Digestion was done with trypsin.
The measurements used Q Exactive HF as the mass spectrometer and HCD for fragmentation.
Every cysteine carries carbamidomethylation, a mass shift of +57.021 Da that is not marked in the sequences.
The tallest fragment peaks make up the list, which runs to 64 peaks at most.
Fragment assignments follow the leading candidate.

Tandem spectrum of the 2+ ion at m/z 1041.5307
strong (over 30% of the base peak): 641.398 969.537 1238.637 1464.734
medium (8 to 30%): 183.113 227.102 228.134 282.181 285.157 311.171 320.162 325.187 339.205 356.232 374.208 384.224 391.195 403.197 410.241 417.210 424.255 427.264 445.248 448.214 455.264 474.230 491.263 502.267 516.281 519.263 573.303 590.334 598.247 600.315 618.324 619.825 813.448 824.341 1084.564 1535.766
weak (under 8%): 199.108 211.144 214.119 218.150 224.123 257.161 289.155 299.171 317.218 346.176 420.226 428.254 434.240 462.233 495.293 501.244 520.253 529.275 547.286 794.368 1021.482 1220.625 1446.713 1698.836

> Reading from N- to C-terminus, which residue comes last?
Lysine (K)

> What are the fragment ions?
218.150 y2+, 317.218 y3+, 641.398 y6+, 813.448 y8+, 969.537 y10+, 1084.564 y11+, 1238.637 y13+, 619.825 y13++, 1464.734 y15+, 1535.766 y16+, 1698.836 y17+, 228.134 b3+, 285.157 b4+, 384.224 b5+, 547.286 b6+, 618.324 b7+, 427.264 y4-H2O+, 428.254 y4-NH3+, 1220.625 y13-H2O+, 1446.713 y15-H2O+, 529.275 b6-H2O+, 600.315 b7-H2O+, 257.161 a4+, 356.232 a5+, 590.334 a7+, 199.108 PE-CO internal, 214.119 GVG internal, 227.102 PE internal, 299.171 QVA internal, 320.162 GVY internal, 325.187 PVQ internal, 391.195 GVYA internal, 424.255 PVQV internal, 495.293 PVQVA internal

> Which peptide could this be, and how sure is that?
AGVGVYAPEPGN(deam)GVGDPVQVAK, 0.99

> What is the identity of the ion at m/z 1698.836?
Ion y17+ is the peak at m/z 1698.836: the last 17 residues (YAPEPGNGVGDPVQVAK), charge 1+.

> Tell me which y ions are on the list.
y2, y3, y6, y8, y10, y11, y13, y15, y16 and y17.